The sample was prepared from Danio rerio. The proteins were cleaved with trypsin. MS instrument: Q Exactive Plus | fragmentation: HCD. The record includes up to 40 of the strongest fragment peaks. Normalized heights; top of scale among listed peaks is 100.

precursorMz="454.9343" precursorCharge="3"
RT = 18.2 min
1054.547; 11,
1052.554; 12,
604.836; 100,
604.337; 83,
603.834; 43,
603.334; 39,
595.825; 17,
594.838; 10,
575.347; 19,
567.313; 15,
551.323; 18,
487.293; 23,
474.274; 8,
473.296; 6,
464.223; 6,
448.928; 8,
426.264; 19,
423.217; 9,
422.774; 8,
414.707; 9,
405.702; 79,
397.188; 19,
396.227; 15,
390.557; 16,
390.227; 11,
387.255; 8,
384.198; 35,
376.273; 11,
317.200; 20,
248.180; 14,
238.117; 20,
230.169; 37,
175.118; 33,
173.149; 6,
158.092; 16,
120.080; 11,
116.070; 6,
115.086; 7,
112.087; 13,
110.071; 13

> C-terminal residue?
Arginine (R).

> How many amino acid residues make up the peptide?
Length: 7 residues.

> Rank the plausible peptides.
1) [TMT6plex]-WK[TMT6plex]AEQSR (confidence 0.99)

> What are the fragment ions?
* 175.118 = y1
* 474.274 = y6²⁺
* 387.255 = b2²⁺
* 422.774 = b3²⁺
* 487.293 = b4²⁺
* 551.323 = b5²⁺
* 594.838 = b6²⁺
* 158.092 = y1-NH3
* 448.928 = prec-H2O³⁺
* 112.087 = Imm-R-NH3
* 230.169 = tag ion